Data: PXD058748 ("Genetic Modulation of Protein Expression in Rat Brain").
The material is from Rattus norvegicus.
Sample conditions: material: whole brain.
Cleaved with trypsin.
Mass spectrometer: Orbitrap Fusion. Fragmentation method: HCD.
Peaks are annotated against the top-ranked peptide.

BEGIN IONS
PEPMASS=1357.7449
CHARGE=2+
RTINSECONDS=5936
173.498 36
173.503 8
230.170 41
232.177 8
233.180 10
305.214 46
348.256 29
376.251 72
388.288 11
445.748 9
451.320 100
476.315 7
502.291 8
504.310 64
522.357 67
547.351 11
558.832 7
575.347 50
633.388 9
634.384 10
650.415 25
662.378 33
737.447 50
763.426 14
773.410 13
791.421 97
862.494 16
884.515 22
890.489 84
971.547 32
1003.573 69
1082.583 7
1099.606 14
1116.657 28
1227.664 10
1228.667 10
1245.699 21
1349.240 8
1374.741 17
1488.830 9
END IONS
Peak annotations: 451.320 [y1], 791.421 [b5], 890.489 [b6], 376.251 [b1], 1003.573 [b7], 522.357 [y2], 504.310 [b2], 575.347 [b3], 737.447 [y4], 305.214 [intact tag], 662.378 [b4], 971.547 [y6], 348.256 [a1], 1116.657 [b8], 650.415 [y3], 884.515 [y5], 1245.699 [b9], 1374.741 [b10], 862.494 [a6], 763.426 [a5], 1099.606 [y7], 773.410 [b5-H2O], 547.351 [a3], 1228.667 [b9-NH3], 634.384 [a4], 1227.664 [y8], 633.388 [y3-NH3], 1349.240 [prec-NH3^2], 476.315 [a2], 1082.583 [y7-NH3]
Rank 1: [+304.2071]-AQASEVLLEELQQSFSQAK[+304.2071]
Estimated confidence: 99%
Calculated mass: 2713.4784 Da
Error: -1.1 ppm
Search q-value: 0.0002
Protein match: Rab GTPase-binding effector protein 1 (Rabep1, O35550)
Protein's organism: Rattus norvegicus
Precursor neutral mass: 2713.475 Da